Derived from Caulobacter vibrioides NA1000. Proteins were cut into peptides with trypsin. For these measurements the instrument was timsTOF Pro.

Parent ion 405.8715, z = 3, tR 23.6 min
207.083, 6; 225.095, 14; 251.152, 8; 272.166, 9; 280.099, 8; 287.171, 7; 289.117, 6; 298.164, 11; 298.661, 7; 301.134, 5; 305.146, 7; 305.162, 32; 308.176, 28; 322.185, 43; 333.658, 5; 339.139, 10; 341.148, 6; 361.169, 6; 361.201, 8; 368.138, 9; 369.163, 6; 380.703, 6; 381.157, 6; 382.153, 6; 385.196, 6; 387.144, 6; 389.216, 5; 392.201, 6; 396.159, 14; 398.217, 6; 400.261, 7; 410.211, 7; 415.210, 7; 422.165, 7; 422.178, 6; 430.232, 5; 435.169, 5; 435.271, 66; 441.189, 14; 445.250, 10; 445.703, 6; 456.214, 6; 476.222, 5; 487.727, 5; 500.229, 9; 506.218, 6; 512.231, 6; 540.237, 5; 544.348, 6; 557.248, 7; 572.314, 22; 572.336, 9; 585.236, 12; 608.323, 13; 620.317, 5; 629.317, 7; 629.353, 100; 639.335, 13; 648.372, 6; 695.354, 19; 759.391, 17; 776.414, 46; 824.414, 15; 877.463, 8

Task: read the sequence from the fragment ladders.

For the precursor at m/z 405.8715 in charge state 3+, the neutral mass is 1214.593 Da.

From the C-terminus, the y series, with water plus one proton (19.018) as its origin:
y2 322.185: +303.167 = tentatively F + R, order unknown
y3 435.271: +113.086 = L/I
y4 572.336: +137.065 = H
y5 629.353: +57.017 = G
y6 776.414: +147.061 = F
y7 877.463: +101.049 = T
Spacing between the final y ion and MH+: 338.14 = a stretch that the mass alone does not identify

We read the b series from the N-terminus, starting from a proton (1.007):
b2 225.095: +224.088 = tentatively H + S, order unknown
b3 339.139: +114.044 = N

That gives <gap 224.088>NTFGHL<gap 303.167>; these steps do not settle the rest. Each L may be isoleucine.

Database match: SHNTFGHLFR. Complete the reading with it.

224.088 = SH (calculated 224.091)
303.167 = FR (calculated 303.170)
The whole peptide comes to 1214.594 Da, against 1214.593 measured.

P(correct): 0.99
Assigned peaks:
629.353: y5
435.271: y3
776.414: y6
322.185: y2
305.162: y2-NH3
759.391: y6-NH3
225.095: b2
339.139: b3
572.336: y4
877.463: y7
422.178: b4-H2O
512.231: b9-H2O(2+)
207.083: b2-H2O
398.217: int(HLF)
430.232: y7-H2O(2+)